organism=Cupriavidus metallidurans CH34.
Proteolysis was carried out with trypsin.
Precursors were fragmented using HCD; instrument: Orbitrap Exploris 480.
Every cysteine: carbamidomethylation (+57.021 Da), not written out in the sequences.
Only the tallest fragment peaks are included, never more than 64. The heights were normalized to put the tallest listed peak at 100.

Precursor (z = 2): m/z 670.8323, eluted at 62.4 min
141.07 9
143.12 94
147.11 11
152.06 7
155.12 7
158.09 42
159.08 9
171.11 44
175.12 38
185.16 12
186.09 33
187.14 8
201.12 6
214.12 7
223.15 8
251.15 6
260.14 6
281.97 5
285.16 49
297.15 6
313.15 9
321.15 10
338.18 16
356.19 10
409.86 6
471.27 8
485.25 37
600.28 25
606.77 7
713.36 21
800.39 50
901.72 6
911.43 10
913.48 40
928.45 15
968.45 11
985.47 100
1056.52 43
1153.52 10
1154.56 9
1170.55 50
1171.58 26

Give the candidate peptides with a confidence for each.
AVNAGQSIDFYR (confident, 99%)

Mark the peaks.
143.12 (a2), 158.09 (y1-NH3), 171.11 (b2), 175.12 (y1), 186.09 (int NA), 201.12 (int SI), 214.12 (int VN), 285.16 (b3), 321.15 (y2-NH3), 338.18 (y2), 356.19 (b4), 485.25 (y3), 600.28 (y4), 713.36 (y5), 800.39 (y6), 911.43 (y7-NH3), 928.45 (y7), 968.45 (y8-NH3), 985.47 (y8), 1056.52 (y9), 1153.52 (y10-NH3), 1170.55 (y10)